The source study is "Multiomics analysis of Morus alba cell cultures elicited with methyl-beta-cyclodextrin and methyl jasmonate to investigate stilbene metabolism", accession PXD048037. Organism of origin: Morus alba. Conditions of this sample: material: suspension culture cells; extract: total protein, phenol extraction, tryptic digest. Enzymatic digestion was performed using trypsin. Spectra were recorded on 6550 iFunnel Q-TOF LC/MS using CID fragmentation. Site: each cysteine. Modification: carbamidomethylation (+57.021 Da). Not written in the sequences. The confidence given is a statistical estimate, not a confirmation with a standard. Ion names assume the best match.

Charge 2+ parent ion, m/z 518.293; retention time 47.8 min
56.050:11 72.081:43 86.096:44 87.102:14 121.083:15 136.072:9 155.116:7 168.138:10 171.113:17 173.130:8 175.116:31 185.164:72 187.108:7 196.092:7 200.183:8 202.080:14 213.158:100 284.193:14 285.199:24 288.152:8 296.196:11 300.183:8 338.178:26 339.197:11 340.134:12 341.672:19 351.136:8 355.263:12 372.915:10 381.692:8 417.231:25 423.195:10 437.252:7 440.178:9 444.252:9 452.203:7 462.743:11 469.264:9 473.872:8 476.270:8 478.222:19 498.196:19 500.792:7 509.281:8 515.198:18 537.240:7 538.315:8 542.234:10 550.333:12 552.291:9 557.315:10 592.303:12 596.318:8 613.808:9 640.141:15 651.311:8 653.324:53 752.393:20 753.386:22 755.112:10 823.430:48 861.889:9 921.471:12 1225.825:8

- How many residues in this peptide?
  Peptide length = 9 residues.

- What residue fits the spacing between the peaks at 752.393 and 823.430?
  The interval measures 71.037 and matches alanine (A), residue mass 71.037.

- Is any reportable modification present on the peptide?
  No, there is none to report.

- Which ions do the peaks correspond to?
  213.16 -> b2 | 185.16 -> a2 | 653.32 -> y5 | 823.43 -> y7 | 86.10 -> immonium L/I | 72.08 -> immonium V | 175.12 -> y1 | 338.18 -> y2 | 752.39 -> y6 | 171.11 -> AV internal | 284.19 -> b3 | 136.07 -> immonium Y | 509.28 -> precursor-H2O^2 | 187.11 -> VS internal

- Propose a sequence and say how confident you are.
  1) VLAVSVEYR | 0.99

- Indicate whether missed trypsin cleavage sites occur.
  No.

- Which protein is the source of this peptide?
  Putative carboxylesterase 12 (L484_012347, W9S910, Morus notabilis), residues 107 to 115 (shared; other genes: 2).

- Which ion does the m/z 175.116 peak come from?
  m/z 175.116 is labelled y1, which refers to the last residue (R), charge 1+.

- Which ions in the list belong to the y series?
  y1, y2, y5, y6 and y7.